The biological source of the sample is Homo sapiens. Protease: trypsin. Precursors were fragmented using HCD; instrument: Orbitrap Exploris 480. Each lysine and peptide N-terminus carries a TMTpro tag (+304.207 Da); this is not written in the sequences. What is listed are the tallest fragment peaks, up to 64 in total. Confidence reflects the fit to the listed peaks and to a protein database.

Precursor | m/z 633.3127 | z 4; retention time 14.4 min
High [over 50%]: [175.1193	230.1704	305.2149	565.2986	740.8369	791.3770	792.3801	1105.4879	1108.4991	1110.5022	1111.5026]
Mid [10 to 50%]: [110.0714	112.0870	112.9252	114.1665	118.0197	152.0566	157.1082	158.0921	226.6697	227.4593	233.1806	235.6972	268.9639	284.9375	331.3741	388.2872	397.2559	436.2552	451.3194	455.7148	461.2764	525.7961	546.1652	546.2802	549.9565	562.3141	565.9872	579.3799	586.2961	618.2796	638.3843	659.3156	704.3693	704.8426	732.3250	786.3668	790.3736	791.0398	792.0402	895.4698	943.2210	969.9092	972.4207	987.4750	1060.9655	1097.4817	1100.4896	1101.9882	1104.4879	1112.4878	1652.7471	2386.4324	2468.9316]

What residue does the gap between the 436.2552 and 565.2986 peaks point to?
The peaks are 129.0434 apart, matching glutamate (E) with residue mass 129.0426.

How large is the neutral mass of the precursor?
Neutral mass: 2529.222 Da; formula: (m/z − 1.00728) × 4.

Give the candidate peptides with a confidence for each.
1) MERETNGNEDEEGRQK: 0.99

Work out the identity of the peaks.
451.32 y1
579.38 y2
461.28 y5 2+
525.80 y6 2+
436.26 b1
565.30 b2
740.84 b10 2+
704.37 b3-NH3
732.33 b10-NH3 2+
112.09 R-NH3 immonium
305.21 whole tag

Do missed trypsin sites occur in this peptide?
After R3 and R14; 2 in total.

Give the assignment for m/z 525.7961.
The ion at m/z 525.7961 is y6 2+, corresponding to the last 6 residues (EEGRQK), charge 2+.

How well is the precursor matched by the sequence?
A theoretical m/z of 633.3166 puts the error at -6.2 ppm.

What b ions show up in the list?
b1, b2 and b10.